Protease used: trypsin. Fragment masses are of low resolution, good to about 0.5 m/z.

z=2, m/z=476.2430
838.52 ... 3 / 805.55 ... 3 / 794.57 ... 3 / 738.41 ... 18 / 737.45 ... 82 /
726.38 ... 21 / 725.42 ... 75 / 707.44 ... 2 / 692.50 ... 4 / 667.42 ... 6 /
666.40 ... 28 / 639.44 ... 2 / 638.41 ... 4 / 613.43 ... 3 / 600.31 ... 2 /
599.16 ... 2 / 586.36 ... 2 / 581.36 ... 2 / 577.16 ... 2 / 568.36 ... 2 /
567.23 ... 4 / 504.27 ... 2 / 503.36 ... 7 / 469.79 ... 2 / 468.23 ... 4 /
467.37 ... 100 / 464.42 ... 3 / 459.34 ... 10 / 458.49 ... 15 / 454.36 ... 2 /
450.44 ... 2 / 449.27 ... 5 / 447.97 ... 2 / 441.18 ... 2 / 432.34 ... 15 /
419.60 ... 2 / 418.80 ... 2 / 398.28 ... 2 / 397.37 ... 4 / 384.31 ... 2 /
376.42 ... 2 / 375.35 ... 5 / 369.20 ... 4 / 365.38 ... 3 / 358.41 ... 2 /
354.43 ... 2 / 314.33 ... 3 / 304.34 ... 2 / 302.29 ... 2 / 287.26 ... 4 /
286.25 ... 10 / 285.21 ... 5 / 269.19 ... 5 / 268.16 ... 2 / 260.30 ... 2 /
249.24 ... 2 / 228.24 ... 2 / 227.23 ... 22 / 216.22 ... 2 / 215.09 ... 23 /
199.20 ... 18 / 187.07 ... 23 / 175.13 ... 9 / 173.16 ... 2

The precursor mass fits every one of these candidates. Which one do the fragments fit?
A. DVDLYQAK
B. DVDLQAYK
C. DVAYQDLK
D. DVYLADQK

DVAYQDLK, choice C.

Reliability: 99%
Peak labels: a2 (187.07); b2 (215.09); y2 (260.30); b3-NH3 (269.19); b3 (286.25); y3 (375.35); b4 (449.27); b4 isotope (450.44); p-H2O 2+ (467.37); y4 (503.36); y4 isotope (504.27); y5 (666.40); y5 isotope (667.42); y6 (737.45); y6 isotope (738.41); b7 (805.55)